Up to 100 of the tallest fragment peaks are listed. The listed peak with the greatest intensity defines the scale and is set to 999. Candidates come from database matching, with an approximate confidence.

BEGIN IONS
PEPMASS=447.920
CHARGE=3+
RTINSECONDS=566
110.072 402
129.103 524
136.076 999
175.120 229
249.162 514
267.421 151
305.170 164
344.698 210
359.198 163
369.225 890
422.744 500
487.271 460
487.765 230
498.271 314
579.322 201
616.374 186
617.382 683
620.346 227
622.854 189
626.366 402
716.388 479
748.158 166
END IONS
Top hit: PERPVHKEPPR
Posterior probability: 0.99
Monoisotopic mass: 1340.7313 Da | Share of listed intensity explained: 51% | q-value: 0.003 | Protein match: 4Fe-4S dicluster domain-containing protein (SAMN02745219_03545, A0A1M6MWH4) | Specificity: one end was not made by the enzyme | Residues whose order the peaks leave open: E2-V5
Labelled peaks:
| m/z | ion |
|---|---|
| 110.07 | Imm-H |
| 175.12 | y_1 |
| 305.17 | y_5-NH3^2 |
| 369.23 | y_3 |
| 422.74 | b_7^2 |
| 487.27 | b_8^2 |
| 498.27 | y_4 |
| 579.32 | b_5 |
| 622.85 | y_10^2 |
| 626.37 | y_5 |
| 716.39 | b_6 |

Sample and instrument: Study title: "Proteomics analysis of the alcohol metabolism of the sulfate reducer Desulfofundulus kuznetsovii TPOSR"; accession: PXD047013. Source species: Desulfofundulus sp. TPOSR. The sample: strain: TPOSR (DSM 110707); genome: GCF_011393055.1; material: cells; treatment: lactate (20 mM) as electron donor; time: mid-exponential phase. Cleavage enzyme: trypsin. Precursors were fragmented using HCD; instrument: Orbitrap Exploris 480.